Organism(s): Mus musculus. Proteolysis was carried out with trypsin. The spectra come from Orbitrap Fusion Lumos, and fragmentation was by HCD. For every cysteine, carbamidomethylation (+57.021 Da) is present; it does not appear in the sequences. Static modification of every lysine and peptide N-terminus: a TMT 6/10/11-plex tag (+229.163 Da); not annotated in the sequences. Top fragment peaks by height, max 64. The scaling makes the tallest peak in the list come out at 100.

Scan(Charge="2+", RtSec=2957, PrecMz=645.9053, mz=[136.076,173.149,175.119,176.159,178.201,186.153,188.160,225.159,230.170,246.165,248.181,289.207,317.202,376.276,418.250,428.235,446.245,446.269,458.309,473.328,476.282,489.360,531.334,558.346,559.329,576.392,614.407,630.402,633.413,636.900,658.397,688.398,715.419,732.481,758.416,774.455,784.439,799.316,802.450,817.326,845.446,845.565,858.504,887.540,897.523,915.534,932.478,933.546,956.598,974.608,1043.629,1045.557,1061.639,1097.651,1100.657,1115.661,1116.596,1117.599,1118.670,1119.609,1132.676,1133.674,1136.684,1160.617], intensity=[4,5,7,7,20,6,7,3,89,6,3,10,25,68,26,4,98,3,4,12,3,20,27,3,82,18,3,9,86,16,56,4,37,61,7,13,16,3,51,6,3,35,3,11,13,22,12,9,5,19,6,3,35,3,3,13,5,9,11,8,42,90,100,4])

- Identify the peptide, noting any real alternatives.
  SEIVGSIK
Assignment confidence: very strong

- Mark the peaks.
  446.245 is b2+, 230.170 is intact tag, 633.413 is y4+, 559.329 is b3+, 376.276 is y1+, 732.481 is y5+, 658.397 is b4+, 802.450 is b6+, 715.419 is b5+, 845.565 is y6+, 531.334 is a3+, 418.250 is a2+, 317.202 is b1+, 915.534 is b7+, 489.360 is y2+, 974.608 is y7+, 576.392 is y3+, 636.900 is prec-H2O++, 784.439 is b6-H2O+, 774.455 is a6+, 897.523 is b7-H2O+, 887.540 is a7+, 289.207 is a1+, 630.402 is a4+, 956.598 is y7-H2O+, 428.235 is b2-H2O+